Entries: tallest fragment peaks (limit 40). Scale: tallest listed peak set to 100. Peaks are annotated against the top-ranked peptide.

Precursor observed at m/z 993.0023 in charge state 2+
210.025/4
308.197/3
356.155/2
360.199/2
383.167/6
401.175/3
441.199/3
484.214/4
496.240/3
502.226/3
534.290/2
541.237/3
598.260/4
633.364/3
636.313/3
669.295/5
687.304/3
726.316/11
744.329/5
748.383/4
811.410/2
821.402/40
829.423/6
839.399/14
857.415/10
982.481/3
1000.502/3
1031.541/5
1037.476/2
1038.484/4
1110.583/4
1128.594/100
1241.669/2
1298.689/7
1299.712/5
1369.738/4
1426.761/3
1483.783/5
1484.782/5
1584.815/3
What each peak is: 1128.594 -> y10 | 821.402 -> y7 | 839.399 -> b12-H2O | 726.316 -> b11-H2O | 857.415 -> b12 | 1298.689 -> y12 | 383.167 -> b6-H2O | 1031.541 -> y9 | 1484.782 -> y15 isotope | 744.329 -> b11 | 669.295 -> b10-H2O | 1483.783 -> y15 | 1110.583 -> y10-H2O | 598.260 -> b9-H2O | 484.214 -> b7-H2O | 1369.738 -> y13 | 1426.761 -> y14 | 496.240 -> y4 | 687.304 -> b10 | 541.237 -> b8-H2O | 401.175 -> b6 | 1584.815 -> y16 | 441.199 -> internal PEVD | 308.197 -> internal IPP | 633.364 -> internal PPIPEV | 502.226 -> b7 | 1241.669 -> y11 | 534.290 -> internal PPIPE
ID: SGGAGATGGAGIPPIPEVDFSK
Confidence: highly likely
Runners-up: -
PTMs: none
Precursor mass error: -0.1 ppm
Explained intensity: 87%
Order taken from the database: S1-A6, P14-I15, P16-V18, D19-K22

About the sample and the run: Origin (species): Pseudomonas aeruginosa PAO1. Conditions of this sample: strain: PAO1; material: cell lysate; medium: iron-starvation medium. The proteins underwent trypsin digestion. Spectrometer: Q Exactive.